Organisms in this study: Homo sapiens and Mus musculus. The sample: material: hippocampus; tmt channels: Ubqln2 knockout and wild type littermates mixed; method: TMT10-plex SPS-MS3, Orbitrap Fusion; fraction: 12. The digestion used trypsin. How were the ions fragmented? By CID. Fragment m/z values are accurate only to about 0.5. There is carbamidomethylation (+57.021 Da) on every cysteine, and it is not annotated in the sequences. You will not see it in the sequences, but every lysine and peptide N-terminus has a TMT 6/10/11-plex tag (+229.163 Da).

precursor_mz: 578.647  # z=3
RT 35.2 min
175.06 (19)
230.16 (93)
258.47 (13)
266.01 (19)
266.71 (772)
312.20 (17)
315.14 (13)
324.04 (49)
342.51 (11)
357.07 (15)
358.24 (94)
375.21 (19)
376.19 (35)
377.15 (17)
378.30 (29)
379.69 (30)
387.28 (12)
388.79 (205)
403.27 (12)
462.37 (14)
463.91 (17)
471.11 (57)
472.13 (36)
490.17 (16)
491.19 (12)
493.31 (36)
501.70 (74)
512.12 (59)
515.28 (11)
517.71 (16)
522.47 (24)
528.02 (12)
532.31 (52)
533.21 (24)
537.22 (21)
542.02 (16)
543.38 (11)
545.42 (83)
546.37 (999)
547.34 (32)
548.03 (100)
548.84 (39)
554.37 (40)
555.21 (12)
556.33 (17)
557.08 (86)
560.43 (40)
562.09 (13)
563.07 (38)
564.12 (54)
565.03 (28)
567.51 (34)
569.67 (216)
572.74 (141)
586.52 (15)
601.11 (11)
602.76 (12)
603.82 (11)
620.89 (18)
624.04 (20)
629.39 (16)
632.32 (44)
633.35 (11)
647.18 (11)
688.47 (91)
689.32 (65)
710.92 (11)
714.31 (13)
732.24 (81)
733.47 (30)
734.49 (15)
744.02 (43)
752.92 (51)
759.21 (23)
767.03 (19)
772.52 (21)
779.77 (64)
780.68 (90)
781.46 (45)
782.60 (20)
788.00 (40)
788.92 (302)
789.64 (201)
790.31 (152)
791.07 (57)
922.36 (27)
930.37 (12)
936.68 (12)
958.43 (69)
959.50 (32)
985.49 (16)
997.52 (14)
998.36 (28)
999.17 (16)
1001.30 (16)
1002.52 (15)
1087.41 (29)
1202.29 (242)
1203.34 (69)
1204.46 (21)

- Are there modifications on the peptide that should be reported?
  The answer is no.

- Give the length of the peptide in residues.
  Length: 10 residues.

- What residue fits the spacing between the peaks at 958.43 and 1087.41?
  The match is glutamate (E): gap 128.98, residue mass 129.04.

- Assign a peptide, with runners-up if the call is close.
  QLTCPEEDKR - 0.99

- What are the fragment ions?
  266.71	y2++
1202.29	b8
388.79	y4++
358.24	b1
688.47	y9++
780.68	b9++
732.24	b4
501.70	y6++
1203.34	b8 M+1
958.43	b6
532.31	y2
632.32	y8++
959.50	b6 M+1
1087.41	b7
533.21	y2 M+1